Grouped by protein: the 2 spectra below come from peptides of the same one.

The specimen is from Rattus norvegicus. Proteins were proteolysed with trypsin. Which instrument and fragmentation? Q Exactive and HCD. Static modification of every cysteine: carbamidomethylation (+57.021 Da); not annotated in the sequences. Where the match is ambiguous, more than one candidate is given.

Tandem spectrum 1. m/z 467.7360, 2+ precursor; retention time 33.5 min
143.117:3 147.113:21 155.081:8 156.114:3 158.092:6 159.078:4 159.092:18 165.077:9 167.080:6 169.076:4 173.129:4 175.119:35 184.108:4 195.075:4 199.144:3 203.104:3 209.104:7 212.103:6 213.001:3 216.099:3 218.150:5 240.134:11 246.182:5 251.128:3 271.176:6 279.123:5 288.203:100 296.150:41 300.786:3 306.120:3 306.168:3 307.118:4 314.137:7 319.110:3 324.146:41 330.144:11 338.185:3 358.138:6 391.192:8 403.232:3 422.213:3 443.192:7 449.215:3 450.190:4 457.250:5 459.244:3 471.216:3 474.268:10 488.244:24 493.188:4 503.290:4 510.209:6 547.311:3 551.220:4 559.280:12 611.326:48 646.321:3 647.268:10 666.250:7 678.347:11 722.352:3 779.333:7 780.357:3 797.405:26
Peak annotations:
- 175.12: y(1)
- 288.20: y(2)
- 403.23: y(3)
- 474.27: y(4)
- 611.33: y(5)
- 306.17: y(5)++
- 797.41: y(6)
- 324.15: b(2)
- 647.27: b(5)
- 158.09: y(1)-NH3
- 271.18: y(2)-NH3
- 443.19: b(3)-H2O
- 296.15: a(2)
- 209.10: int. HA
- 510.21: int. WHAD
- 159.09: imm. W
Candidate: HWHADLR, almost certain

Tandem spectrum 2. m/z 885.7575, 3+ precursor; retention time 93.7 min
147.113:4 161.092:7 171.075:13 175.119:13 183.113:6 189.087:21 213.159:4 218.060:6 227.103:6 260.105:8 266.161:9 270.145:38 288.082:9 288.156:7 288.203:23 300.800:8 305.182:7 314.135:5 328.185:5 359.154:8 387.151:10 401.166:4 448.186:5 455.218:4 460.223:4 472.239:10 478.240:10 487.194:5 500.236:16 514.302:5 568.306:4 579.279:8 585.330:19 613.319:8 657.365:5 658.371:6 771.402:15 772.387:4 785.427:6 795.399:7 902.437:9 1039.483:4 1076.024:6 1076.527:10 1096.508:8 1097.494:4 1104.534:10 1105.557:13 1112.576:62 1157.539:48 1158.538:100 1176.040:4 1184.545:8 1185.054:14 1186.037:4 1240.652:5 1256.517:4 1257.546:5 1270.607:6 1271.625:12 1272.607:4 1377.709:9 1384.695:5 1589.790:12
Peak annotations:
- 175.12: y(1)
- 288.20: y(2)
- 514.30: y(4)
- 585.33: y(5)
- 771.40: y(7)
- 902.44: y(8)
- 1112.58: y(10)
- 1240.65: y(11)
- 1377.71: y(12)
- 1589.79: y(14)
- 795.40: y(14)++
- 1076.02: y(19)++
- 1104.53: y(20)++
- 189.09: b(2)
- 288.16: b(3)
- 448.19: b(4)
- 1184.55: b(22)++
- 568.31: y(5)-NH3
- 171.08: b(2)-H2O
- 270.15: b(3)-H2O
- 487.19: b(5)-H2O
- 1176.04: b(22)-NH3++
- 161.09: a(2)
- 218.06: int. CG
- 227.10: int. PE
- 260.11: int. VC
- 266.16: int. HK
- 314.14: int. PES
- 478.24: int. PDHK
- 1076.53: y(19)++ iso1
- 1185.05: b(22)++ iso1
Candidate: STVCGPESFTPDHKPLMGEAPELR, almost certain

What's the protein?
Sarcosine dehydrogenase, mitochondrial (Sardh, Q64380).

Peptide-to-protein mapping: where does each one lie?
STVCGPESFTPDHKPLMGEAPELR (379-402), HWHADLR (780-786).

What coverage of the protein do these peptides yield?
Coverage = 31/919 residues = 3%.